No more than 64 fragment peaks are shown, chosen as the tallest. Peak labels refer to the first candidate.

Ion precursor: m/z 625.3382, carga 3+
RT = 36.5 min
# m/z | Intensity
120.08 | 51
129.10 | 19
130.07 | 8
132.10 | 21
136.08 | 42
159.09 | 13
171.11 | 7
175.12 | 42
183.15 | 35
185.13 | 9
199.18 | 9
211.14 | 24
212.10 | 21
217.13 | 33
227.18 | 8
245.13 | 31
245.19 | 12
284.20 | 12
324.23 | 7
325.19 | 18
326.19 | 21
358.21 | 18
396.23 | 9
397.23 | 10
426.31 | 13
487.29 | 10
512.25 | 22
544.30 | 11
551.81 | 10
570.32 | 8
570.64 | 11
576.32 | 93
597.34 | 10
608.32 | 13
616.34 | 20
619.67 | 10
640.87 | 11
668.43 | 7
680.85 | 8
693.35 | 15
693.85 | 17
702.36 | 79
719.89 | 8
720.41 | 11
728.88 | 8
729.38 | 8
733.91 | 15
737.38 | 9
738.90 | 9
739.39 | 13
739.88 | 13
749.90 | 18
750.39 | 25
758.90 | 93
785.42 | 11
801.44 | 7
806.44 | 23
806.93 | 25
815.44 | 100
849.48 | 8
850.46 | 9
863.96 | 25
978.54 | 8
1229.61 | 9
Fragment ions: immonium F 120.08 | internal LG 171.11 | y1 175.12 | internal PL-CO 183.15 | internal LL-CO 199.18 | internal PL 211.14 | a2 217.13 | internal LL 227.18 | b2 245.13 | internal LLG 284.20 | internal PLL 324.23 | b3 358.21 | y7^2+ 487.29 | y8^2+ 551.81 | y14^3+ 576.32 | y9^2+ 616.34 | precursor-NH3^3+ 619.67 | y11-H2O^2+ 693.35 | y11-NH3^2+ 693.85 | y11^2+ 702.36 | y12-H2O^2+ 749.90 | y12-NH3^2+ 750.39 | y12^2+ 758.90 | y13-H2O^2+ 806.44 | y13-NH3^2+ 806.93 | y13^2+ 815.44 | y14^2+ 863.96
Ranking:
  FPLLGDEEMRELLRR [99%]
Chemical formula: C82H136N24O24S | Monoisotopic mass: 1872.9880 Da | Precursor mass error: +2.5 ppm | Cleavages seen: 8 of 14 | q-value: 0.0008 | Protein: RNA polymerase sigma factor (SAMN02745219_01978, A0A1M6HDQ1) | Neutral mass: 1872.993 Da

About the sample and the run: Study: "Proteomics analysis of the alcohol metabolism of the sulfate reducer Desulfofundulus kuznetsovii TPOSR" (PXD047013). In terms of species, the sample is from Desulfofundulus sp. TPOSR. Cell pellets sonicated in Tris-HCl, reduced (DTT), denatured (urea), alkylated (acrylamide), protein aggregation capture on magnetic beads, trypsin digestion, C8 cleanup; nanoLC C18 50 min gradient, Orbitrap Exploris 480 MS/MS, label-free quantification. Sample conditions: strain: TPOSR (DSM 110707); genome: GCF_011393055.1; material: cells; treatment: lactate (20 mM) as electron donor; time: mid-exponential phase. The peptides come from proteins digested with trypsin. How were the spectra acquired? On Orbitrap Exploris 480, using HCD.